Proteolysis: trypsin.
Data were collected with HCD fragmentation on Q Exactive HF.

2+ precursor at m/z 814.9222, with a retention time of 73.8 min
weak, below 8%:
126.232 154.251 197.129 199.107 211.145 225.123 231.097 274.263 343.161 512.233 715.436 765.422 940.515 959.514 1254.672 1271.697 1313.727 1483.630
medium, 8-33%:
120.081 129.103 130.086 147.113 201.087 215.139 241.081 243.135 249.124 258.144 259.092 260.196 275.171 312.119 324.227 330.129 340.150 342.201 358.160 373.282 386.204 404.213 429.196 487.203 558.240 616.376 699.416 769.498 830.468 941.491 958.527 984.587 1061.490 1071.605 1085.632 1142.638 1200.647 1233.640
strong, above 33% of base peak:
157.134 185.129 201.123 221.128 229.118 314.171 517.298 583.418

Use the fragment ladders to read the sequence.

Given a precursor m/z of 814.9222 and a charge of 2+, the neutral mass equals 1627.830 Da.

The y ladder begins at 19.018 (water plus a proton) and is read from the C-terminus:
y1 147.113: +128.095 = K
y2 275.171: +128.058 = Q
y3 404.213: +129.042 = E
y4 517.298: +113.085 = L/I
y6 715.436: +198.138 = maybe V + V
y7 830.468: +115.032 = D
y8 958.527: +128.059 = Q
y9 1071.605: +113.078 = L/I
y10 1142.638: +71.033 = A
y11 1271.697: +129.059 = E
MH+ minus the last y ion: 357.14 = a gap, left open

b-ion series, N-terminus onward, starting at 1.007 (a proton):
b2 229.118: +228.111 = a gap that may be D + L/I, or E + V, or M + P (this step gives no order)
b3 358.160: +129.042 = E
b4 487.203: +129.043 = E
b5 558.240: +71.037 = A

From these steps alone: [228.111 Da]EEALQD[198.138 Da]LEQK. Mass does not tell L from I, so L stands for either.

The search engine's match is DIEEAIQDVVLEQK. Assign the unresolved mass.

228.111 Da is DI, whose residues add up to 228.111.
198.138 Da is VV, whose residues add up to 198.137.
Whole peptide: calculated 1627.830 Da, measured 1627.830.

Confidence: very strong
Assigned peaks:
y1-H2O+: 129.103
y1-NH3+: 130.086
y1+: 147.113
AI-CO internal: 157.134
AI internal: 185.129
EA internal: 201.087
a2+: 201.123
IE-CO internal: 215.139
IE-H2O internal: 225.123
b2+: 229.118
EE-CO internal: 231.097
EE-H2O internal: 241.081
IE internal: 243.135
y2-NH3+: 258.144
EE internal: 259.092
y2+: 275.171
EEA-H2O internal: 312.119
EAI internal: 314.171
EEA internal: 330.129
b3-H2O+: 340.150
VLE internal: 342.201
QDV internal: 343.161
b3+: 358.160
y3-H2O+: 386.204
y3+: 404.213
b4+: 487.203
y4+: 517.298
b5+: 558.240
y6+: 715.436
y7+: 830.468
y8-H2O+: 940.515
y8-NH3+: 941.491
y8+: 958.527
y9+: 1071.605
y10+: 1142.638
y11-NH3+: 1254.672
y11+: 1271.697